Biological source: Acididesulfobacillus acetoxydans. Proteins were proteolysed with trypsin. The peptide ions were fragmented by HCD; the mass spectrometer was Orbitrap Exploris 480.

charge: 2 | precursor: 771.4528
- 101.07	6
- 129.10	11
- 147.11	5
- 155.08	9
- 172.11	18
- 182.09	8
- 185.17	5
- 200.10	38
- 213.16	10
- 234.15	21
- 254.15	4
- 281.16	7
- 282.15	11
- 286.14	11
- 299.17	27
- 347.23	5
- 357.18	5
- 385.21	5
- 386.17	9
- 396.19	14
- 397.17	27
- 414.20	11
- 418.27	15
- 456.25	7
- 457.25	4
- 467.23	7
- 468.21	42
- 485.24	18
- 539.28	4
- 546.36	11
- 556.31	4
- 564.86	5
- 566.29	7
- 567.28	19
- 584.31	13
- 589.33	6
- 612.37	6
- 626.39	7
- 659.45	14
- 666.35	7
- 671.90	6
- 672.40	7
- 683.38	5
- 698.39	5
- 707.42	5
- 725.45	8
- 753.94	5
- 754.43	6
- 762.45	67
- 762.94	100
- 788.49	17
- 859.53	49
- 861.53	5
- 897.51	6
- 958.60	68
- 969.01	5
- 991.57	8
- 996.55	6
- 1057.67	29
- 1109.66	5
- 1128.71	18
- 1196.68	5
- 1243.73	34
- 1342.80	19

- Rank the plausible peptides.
  QAVDAVVAELKAISK (almost certain, 99%)

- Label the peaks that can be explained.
  762.94: parent-NH3(2+)
958.60: y(9)
762.45: parent-H2O(2+)
859.53: y(8)
468.21: b(5)-NH3
200.10: b(2)
1243.73: y(12)
1057.67: y(10)
397.17: b(4)-NH3
299.17: b(3)
234.15: y(2)
567.28: b(6)-NH3
1342.80: y(13)
1128.71: y(11)
172.11: a(2)
485.24: b(5)
788.49: y(7)
418.27: y(4)
396.19: b(4)-H2O
659.45: y(6)
584.31: b(6)
546.36: y(5)
129.10: y(1)-H2O
282.15: b(3)-NH3
414.20: b(4)
286.14: int. AVD
182.09: b(2)-H2O
672.40: y(13)(2+)+i
666.35: b(7)-NH3
281.16: b(3)-H2O
467.23: b(5)-H2O
566.29: b(6)-H2O
671.90: y(13)(2+)
101.07: a(1)
996.55: b(10)
589.33: b(12)-H2O(2+)
357.18: int. AVDA
147.11: y(1)
347.23: y(3)
683.38: b(7)
385.21: int. VDAV
564.86: y(11)(2+)
707.42: y(14)(2+)
556.31: a(6)

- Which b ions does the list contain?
  b2, b3, b4, b5, b6, b7 and b10.

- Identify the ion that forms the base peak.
  m/z 762.94 represents parent-NH3(2+), namely the whole peptide after loss of ammonia.

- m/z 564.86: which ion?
  The peak at m/z 564.86 is the ion y(11)(2+), which here means the last 11 residues (AVVAELKAISK), charge 2+.

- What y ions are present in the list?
  y1, y2, y3, y4, y5, y6, y7, y8, y9, y10, y11, y12, y13 and y14.